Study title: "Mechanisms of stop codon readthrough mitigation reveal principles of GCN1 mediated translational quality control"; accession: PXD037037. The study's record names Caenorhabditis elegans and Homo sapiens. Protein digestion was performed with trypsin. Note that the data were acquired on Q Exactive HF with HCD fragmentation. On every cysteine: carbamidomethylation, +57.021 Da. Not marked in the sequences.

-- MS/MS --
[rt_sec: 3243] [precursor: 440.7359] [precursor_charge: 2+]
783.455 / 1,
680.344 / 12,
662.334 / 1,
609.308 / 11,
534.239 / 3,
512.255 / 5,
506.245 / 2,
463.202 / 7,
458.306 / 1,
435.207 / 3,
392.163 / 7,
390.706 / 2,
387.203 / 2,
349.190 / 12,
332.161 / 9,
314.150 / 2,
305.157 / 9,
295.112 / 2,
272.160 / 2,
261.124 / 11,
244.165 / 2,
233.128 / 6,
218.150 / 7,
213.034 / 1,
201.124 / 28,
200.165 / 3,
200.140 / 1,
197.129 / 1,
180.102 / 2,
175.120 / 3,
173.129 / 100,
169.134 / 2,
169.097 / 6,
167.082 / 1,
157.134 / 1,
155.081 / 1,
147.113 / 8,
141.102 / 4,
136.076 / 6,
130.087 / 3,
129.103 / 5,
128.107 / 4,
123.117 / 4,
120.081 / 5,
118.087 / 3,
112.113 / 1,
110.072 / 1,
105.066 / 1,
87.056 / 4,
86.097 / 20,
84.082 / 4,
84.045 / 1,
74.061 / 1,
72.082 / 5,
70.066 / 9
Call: SIAPYMAK
Assignment confidence: firm, 99%
Alternatives: none in contention
Modifications: none; Elemental formula: C40H65N9O11S; Calculated monoisotopic mass: 879.4524 Da; Precursor error: +5.5 ppm; Share of listed intensity explained: 82%; Bond coverage: 6 of 7; Protein match: NADH dehydrogenase [ubiquinone] 1 alpha subcomplex subunit 8 (ndua-8, Q9BL03); Organism: Caenorhabditis elegans; Measured neutral mass: 879.457 Da
Peak identities: a2 173.129; b2 201.124; imm. L/I 86.097; y6 680.344; y3 349.190; int. PY 261.124; y5 609.308; imm. P 70.066; y3-NH3 332.161; y5^2 305.157; y1 147.113; y2 218.150; int. PYM 392.163; int. APYM 463.202; imm. Y 136.076; int. PY-CO 233.128; int. AP 169.097; y4 512.255; y1-H2O 129.103; int. AP-CO 141.102; imm. K-NH3 84.082; y1-NH3 130.087; a3 244.165; b3 272.160; int. YM 295.112; y2-H2O 200.140